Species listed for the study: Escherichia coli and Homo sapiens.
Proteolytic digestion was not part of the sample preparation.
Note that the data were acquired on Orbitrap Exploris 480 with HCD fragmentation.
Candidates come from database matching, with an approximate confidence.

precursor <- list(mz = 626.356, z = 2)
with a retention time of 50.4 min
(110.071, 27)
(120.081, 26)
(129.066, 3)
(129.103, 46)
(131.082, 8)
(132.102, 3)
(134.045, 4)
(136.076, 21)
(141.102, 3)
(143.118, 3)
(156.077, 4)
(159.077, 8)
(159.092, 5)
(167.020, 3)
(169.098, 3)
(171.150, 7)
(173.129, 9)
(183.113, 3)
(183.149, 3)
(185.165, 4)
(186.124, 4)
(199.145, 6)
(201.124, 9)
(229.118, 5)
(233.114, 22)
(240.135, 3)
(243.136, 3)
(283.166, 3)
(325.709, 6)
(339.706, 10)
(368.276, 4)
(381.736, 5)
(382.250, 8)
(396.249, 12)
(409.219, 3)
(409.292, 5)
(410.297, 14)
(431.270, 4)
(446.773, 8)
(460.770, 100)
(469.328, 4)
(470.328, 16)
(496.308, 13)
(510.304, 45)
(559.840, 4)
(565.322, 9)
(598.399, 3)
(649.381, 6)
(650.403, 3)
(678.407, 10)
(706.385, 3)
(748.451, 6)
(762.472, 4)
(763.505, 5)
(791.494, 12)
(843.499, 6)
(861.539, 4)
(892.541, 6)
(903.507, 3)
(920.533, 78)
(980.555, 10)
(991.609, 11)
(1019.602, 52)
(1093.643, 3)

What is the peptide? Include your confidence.
SALHRIIEVVD
Match confidence: very high
Other contenders: nothing close

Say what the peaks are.
b(8)++ = 460.770 | b(8) = 920.533 | b(9) = 1019.602 | b(9)++ = 510.304 | imm. H = 110.071 | y(2) = 233.114 | b(7) = 791.494 | b(7)++ = 396.249 | a(9) = 991.609 | b(6) = 678.407 | y(8) = 980.555 | b(6)++ = 339.706 | b(5) = 565.322 | int EV-CO = 201.124 | b(2) = 159.077 | a(2) = 131.082 | int VV-CO = 171.150 | int VV = 199.145 | y(7) = 843.499 | a(8) = 892.541 | int EV = 229.118 | y(1) = 134.045 | b(10)++ = 559.840 | int IE = 243.136 | b(8)-NH3 = 903.507 | b(5)++ = 283.166 | y(9) = 1093.643 | b(4) = 409.219

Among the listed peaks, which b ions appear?
b2, b4, b5, b6, b7, b8, b9 and b10.

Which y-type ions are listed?
y1, y2, y7, y8 and y9.

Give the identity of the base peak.
The peak at m/z 460.770 is the ion b(8)++, which here means the first 8 residues (SALHRIIE), charge 2+.

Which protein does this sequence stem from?
ATP-dependent 6-phosphofructokinase, platelet type (PFKP, Q01813, Homo sapiens), residues 189 to 199.